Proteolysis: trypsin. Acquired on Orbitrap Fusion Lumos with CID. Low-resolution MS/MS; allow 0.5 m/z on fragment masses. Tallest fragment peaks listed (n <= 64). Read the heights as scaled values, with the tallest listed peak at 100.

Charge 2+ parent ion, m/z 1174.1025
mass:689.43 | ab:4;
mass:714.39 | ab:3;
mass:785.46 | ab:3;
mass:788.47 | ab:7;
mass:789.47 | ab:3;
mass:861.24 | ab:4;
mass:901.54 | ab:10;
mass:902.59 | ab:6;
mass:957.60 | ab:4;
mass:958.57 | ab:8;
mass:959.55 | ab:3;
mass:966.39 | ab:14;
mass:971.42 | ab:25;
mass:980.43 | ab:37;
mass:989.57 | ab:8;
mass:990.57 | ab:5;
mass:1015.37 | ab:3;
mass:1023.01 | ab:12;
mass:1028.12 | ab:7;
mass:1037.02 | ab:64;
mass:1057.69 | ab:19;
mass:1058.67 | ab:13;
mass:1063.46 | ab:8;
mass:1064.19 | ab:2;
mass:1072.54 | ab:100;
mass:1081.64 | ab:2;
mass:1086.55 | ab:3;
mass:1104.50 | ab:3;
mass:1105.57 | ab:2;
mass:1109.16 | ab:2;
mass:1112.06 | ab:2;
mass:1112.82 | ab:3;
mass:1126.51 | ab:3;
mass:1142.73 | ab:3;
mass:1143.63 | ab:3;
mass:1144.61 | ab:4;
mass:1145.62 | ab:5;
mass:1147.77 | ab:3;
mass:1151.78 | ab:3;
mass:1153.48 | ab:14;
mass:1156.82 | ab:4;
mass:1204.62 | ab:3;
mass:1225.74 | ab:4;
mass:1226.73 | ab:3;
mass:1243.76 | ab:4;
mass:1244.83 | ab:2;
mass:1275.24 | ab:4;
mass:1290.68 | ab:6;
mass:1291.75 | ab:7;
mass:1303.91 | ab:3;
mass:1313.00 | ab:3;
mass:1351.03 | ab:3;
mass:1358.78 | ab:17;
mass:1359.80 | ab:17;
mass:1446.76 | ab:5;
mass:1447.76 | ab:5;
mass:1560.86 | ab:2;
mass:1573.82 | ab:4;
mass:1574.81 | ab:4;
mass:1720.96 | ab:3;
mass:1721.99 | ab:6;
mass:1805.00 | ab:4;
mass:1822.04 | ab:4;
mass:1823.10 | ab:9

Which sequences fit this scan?
(tmt)-LGC(cam)EVLGVSVDSQFTHLAW (firm)

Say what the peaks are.
689.43 b4, 788.47 b5, 789.47 b5 isotope, 901.54 b6, 958.57 b7, 959.55 b7 isotope, 980.43 b16++, 989.57 y8, 990.57 y8 isotope, 1037.02 b17++, 1057.69 b8, 1058.67 b8 isotope, 1072.54 b18++, 1086.55 y9-H2O, 1104.50 y9, 1144.61 b9, 1225.74 b10-H2O, 1226.73 b10-H2O isotope, 1243.76 b10, 1244.83 b10 isotope, 1290.68 y11, 1358.78 b11, 1359.80 b11 isotope, 1446.76 y13, 1447.76 y13 isotope, 1573.82 b13, 1574.81 b13 isotope, 1720.96 b14, 1805.00 b15-NH3, 1822.04 b15

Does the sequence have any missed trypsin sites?
None were missed.

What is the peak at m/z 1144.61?
The peak at m/z 1144.61 comes from b9, that is, the first 9 residues (LGCEVLGVS), charge 1+.

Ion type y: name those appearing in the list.
y8, y9, y11 and y13.